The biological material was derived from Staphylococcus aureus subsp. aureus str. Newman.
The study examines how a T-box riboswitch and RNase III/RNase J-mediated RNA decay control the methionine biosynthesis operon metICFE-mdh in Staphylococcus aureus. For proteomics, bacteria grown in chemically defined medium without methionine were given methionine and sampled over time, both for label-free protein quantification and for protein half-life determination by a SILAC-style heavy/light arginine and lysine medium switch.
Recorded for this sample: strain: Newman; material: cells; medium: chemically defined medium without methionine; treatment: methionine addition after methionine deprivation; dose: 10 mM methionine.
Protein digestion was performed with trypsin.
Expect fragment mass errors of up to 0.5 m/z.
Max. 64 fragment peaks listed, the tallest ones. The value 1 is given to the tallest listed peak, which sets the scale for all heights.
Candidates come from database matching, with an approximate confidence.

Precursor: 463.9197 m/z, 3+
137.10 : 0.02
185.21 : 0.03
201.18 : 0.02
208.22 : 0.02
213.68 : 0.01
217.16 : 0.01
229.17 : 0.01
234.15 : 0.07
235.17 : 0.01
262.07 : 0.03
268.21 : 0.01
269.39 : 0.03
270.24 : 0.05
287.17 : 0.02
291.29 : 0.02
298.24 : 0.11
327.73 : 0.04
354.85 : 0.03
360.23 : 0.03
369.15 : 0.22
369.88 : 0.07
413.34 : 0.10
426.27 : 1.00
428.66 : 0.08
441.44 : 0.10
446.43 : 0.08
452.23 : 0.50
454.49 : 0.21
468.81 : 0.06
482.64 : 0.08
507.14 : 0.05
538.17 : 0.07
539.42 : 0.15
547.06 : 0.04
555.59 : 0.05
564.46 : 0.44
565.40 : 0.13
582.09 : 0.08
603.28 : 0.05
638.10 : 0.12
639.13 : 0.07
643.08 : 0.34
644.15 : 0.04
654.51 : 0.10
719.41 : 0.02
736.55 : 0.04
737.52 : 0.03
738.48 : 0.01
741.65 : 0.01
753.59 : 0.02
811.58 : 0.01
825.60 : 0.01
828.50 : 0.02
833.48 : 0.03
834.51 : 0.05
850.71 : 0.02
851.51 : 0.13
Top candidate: AK(+8.01)DIEGNDIQLR(+10.01) (99%)
PTMs: a heavy SILAC label on K2 and a heavy SILAC label on R12
Formula: C45[13C]12H98N12[15N]6O21
Bond coverage: 6 of 11
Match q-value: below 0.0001
Residues the ladder does not order: A1-K2, D3-E5, G6-N7, I9-Q10
Marked peaks: y1 +R(+10.01) at 185.21 | y2 +L at 298.24 | y4 +IQ at 539.42 | y4(2+) at 270.24 | y5 +D at 654.51 | y5(2+) at 327.73 | y7(2+) +GN at 413.34 | b2 +AK(+8.01) at 208.22 | b7 at 736.55 | b7(2+) at 369.15 | b8 +D at 851.51 | b10(2+) +IQ at 547.06 | y8-H2O(2+) at 468.81 | b8-H2O at 833.48 | y3 or b8(2+) at 426.27